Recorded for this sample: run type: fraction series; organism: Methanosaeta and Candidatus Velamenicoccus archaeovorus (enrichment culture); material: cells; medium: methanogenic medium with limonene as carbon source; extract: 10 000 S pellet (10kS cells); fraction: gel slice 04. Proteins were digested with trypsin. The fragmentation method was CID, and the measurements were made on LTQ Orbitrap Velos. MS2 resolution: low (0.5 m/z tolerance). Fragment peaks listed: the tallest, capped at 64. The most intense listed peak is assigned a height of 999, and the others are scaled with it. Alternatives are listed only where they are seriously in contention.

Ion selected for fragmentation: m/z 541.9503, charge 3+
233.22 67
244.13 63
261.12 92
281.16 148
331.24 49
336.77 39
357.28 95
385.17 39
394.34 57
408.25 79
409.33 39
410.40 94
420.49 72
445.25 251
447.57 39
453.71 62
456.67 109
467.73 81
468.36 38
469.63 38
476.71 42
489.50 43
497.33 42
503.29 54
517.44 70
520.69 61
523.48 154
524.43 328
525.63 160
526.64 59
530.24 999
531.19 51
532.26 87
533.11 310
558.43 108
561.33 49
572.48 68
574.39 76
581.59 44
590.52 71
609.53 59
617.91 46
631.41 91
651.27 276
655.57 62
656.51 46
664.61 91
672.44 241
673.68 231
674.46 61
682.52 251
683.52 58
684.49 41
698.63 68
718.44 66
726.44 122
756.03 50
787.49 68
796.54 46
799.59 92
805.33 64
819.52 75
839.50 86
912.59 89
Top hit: IFELAGSSFNINSPK
Confidence: near certain, 99%
Competing matches: none in contention
Modified residues: none; Mass error: -0.8 ppm; Bond coverage: 13 of 14; Order taken from the database: P14-K15
Peak identities: 244.13: y2; 331.24: y3; 445.25: y4; 558.43: y5; 672.44: y6; 819.52: y7; 410.40: y7++; 497.33: y9++; 561.33: y11++; 617.91: y12++; 682.52: y13++; 756.03: y14++; 261.12: b2; 503.29: b4; 574.39: b5; 631.41: b6; 718.44: b7; 787.49: b8-H2O; 467.73: b9-H2O++; 233.22: a2